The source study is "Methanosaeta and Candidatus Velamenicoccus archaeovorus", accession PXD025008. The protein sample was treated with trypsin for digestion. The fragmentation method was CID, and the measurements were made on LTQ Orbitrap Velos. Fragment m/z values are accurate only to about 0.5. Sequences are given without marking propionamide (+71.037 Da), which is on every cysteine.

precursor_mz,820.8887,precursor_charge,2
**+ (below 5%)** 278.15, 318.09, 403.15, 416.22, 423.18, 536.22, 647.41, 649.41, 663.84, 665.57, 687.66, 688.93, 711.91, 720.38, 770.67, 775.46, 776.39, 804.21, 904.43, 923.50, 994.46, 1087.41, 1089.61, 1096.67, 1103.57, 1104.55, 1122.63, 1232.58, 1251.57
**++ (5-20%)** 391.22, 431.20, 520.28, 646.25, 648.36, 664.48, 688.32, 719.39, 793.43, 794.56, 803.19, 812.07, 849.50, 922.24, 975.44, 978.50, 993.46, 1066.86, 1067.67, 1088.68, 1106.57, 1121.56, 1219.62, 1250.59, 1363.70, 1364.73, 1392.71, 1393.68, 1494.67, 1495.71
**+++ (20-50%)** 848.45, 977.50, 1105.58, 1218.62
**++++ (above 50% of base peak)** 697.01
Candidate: TFCLQEEAQELMK
Estimated probability: 99%
Close rivals: none
Elemental formula: C70H113N17O24S2
Fragment assignments: y2 (278.15); y3 (391.22); y4 (520.28); y5 (648.36); y6 (719.39); y7 (848.45); y8 (977.50); y9 (1105.58); y10 (1218.62); y11 (1392.71); y11++ (697.01); b3 (423.18); b4 (536.22); b5 (664.48); b6 (793.43); b8 (993.46); b9 (1121.56); b10 (1250.59); b11 (1363.70); b12 (1494.67); b5-H2O (646.25); b6-H2O (775.46); b7-H2O (904.43); b8-H2O (975.44); b9-H2O (1103.57); b10-H2O (1232.58); p-H2O++ (812.07); y5 iso1 (649.41); y6 iso1 (720.38); b6 iso1 (794.56); y7 iso1 (849.50); y8 iso1 (978.50); b8 iso1 (994.46); y9 iso1 (1106.57); b9 iso1 (1122.63); y10 iso1 (1219.62); b10 iso1 (1251.57); b11 iso1 (1364.73); y11 iso1 (1393.68); b12 iso1 (1495.71)